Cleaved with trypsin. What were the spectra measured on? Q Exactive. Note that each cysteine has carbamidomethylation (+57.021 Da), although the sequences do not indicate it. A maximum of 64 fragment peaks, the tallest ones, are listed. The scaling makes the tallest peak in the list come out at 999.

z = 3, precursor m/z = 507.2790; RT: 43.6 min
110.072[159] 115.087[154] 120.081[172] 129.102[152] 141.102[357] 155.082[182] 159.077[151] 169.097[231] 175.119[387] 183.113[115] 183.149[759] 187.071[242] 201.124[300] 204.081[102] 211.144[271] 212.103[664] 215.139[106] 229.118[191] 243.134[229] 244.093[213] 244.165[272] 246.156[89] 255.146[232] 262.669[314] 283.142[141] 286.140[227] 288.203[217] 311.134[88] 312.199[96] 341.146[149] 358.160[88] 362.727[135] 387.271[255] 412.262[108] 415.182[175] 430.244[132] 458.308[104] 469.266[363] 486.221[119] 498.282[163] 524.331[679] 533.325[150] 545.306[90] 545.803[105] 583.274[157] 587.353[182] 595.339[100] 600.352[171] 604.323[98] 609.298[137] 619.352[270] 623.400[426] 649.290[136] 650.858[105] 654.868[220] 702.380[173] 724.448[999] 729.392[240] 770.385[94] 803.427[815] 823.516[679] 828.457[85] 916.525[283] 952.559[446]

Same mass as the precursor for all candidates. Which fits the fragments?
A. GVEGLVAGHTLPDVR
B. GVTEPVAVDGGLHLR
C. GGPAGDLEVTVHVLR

The answer is C. Matched b and y ions stand at 2 for A, 3 for B and 16 for C.

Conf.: 99%
Annotated peaks: 175.119 is y1, 288.203 is y2, 387.271 is y3, 524.331 is y4, 262.669 is y4^2, 623.400 is y5, 724.448 is y6, 362.727 is y6^2, 823.516 is y7, 412.262 is y7^2, 952.559 is y8, 533.325 is y9^2, 619.352 is y11^2, 654.868 is y12^2, 469.266 is y13^3, 212.103 is b3, 283.142 is b4, 255.146 is a4, 141.102 is int PA-CO, 155.082 is int GP, 169.097 is int PA, 183.113 is int VT-H2O, 201.124 is int VT, 215.139 is int LE-CO, 229.118 is int DL, 243.134 is int LE, 244.093 is int AGD, 286.140 is int GDL, 341.146 is int PAGD, 358.160 is int DLE, 415.182 is int GDLE, 583.274 is int PAGDLE, 110.072 is H immonium